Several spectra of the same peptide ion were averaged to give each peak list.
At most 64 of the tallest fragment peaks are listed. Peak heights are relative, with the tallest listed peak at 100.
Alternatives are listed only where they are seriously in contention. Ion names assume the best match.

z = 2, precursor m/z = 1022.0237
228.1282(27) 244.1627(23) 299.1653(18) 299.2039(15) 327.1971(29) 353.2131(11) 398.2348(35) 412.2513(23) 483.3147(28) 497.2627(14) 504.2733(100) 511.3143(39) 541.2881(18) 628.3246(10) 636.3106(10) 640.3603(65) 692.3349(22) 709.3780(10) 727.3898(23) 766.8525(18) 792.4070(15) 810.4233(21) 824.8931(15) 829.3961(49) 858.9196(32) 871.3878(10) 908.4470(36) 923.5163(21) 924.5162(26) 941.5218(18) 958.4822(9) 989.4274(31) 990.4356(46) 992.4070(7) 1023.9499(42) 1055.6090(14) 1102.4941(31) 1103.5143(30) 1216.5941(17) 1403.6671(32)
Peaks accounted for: 228.1282 (b3) | 244.1627 (y2) | 299.2039 (a4) | 327.1971 (b4) | 398.2348 (b5) | 504.2733 (y4) | 511.3143 (b6) | 640.3603 (b7) | 692.3349 (y6) | 709.3780 (b8-H2O) | 727.3898 (b8) | 766.8525 (y13++) | 810.4233 (b9-H2O) | 829.3961 (y7) | 858.9196 (y15++) | 908.4470 (y16++) | 923.5163 (b10-H2O) | 941.5218 (b10) | 989.4274 (y8) | 1102.4941 (y9) | 1103.5143 (y9 13C) | 1403.6671 (y12)
First choice: GAVVALESTIIC(+57.02)HGMPYPK, secure
Molecular formula: C91H147N23O26S2; Calculated mass: 2042.0329 Da; Intensity explained: 68%; Order taken from the database: G1-V3, T9-I10, G14-M15, P16-Y17, P18-K19

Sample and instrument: Source organism: Zea mays. MS2 fragmentation method: CID.